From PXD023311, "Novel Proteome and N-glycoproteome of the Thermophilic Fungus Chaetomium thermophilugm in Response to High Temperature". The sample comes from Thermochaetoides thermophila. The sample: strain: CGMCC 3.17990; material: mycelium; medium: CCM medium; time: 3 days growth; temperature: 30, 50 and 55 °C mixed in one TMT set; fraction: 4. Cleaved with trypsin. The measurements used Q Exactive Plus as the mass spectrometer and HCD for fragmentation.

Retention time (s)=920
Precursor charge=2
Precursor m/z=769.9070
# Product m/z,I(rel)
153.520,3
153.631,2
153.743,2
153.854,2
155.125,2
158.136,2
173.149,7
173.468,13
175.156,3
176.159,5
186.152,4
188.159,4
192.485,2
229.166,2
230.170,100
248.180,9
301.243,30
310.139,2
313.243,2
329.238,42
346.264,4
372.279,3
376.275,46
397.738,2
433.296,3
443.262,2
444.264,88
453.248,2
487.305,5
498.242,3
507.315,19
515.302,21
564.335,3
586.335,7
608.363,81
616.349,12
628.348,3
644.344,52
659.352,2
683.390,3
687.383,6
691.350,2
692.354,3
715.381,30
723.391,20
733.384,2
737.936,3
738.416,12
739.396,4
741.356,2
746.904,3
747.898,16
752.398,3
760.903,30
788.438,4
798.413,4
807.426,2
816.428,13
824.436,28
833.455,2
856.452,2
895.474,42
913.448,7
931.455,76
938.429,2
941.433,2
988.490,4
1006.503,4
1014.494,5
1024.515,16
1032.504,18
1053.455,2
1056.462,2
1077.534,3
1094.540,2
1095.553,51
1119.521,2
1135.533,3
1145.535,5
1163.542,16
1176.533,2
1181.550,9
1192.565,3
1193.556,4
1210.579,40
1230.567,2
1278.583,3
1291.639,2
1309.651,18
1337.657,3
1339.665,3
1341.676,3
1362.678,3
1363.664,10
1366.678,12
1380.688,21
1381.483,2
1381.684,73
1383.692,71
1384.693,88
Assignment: [TMT6plex]-VDAEATDTMK[TMT6plex] (99%)
PTMs: a TMT 6/10/11-plex tag on the N-terminus and a TMT 6/10/11-plex tag on K10; Elemental formula: C59[13C]8H113N13[15N]2O23S; Monoisotopic mass: 1537.8064 Da; Precursor error: -4.5 ppm; Share of listed intensity explained: 65%; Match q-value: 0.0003; Source protein: Dolichyl-diphosphooligosaccharide--protein glycosyltransferase subunit STT3 (CTHT_0009650, G0S0D7); Location: 833-842; Observed mass: 1537.799 Da; Residues whose order the peaks leave open: none
Peak assignments:
230.170 → cleaved tag
444.264 → b2
608.363 → y3
931.455 → b7
644.344 → b4
1095.553 → y8
376.275 → y1
329.238 → b1
895.474 → y6
1210.579 → y9
301.243 → a1
715.381 → b5
760.903 → prec-H2O++
824.436 → y5
515.302 → b3
723.391 → y4
507.315 → y2
1032.504 → b8
1163.542 → b9
1024.515 → y7
816.428 → b6
616.349 → a4
913.448 → b7-H2O
687.383 → a5
487.305 → a3
1014.494 → b8-H2O
1145.535 → b9-H2O
1006.503 → y7-H2O
798.413 → b6-H2O
788.438 → a6
1193.556 → y9-NH3
1192.565 → y9-H2O
1077.534 → y8-H2O